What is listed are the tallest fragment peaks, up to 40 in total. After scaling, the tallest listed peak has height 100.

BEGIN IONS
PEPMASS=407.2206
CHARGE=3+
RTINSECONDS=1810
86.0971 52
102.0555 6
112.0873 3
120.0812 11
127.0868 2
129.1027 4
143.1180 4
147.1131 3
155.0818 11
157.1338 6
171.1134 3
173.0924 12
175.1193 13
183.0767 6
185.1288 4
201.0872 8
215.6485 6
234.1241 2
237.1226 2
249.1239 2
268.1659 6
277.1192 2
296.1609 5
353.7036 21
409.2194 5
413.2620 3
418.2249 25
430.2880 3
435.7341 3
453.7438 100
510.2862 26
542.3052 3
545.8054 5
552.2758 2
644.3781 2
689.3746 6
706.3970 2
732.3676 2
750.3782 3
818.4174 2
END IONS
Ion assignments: y1+ = 175.1193, y3+ = 430.2880, y3++ = 215.6485, y5+ = 706.3970, y5++ = 353.7036, y6++ = 418.2249, y7++ = 453.7438, y8++ = 510.2862, y9++ = 545.8054, b2+ = 201.0872, y3-NH3+ = 413.2620, y4-NH3+ = 542.3052, y5-NH3+ = 689.3746, y6-NH3+ = 818.4174, y6-H2O++ = 409.2194, b2-H2O+ = 183.0767, b3-H2O+ = 296.1609, a1+ = 102.0555, a2+ = 173.0924, int. AI-CO = 157.1338, int. AI = 185.1288, int. EF-CO = 249.1239, int. EF = 277.1192, L/I immonium = 86.0971, R-NH3 immonium = 112.0873, F immonium = 120.0812
Peptide call: EAIAEFEVRR, secure
Elemental formula: C53H86N16O17 | Error: +3.5 ppm | Bonds covered: 7 of 9 | Neutral mass: 1218.640 Da | Stretches of unproven order: F6-E7, V8-R9

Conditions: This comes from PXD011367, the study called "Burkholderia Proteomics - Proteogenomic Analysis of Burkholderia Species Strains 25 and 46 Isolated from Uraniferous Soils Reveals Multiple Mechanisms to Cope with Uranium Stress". Species sampled: Burkholderia sp. H5.7(2011). Sample details: strain: SRS-46; genome: SAMN08567954; material: cells; treatment: untreated (no uranium); dose: 0 µM uranium; time: 1 day; medium: 4 M medium with 0.04% yeast extract. For digestion, trypsin was used. Data were collected on Q Exactive.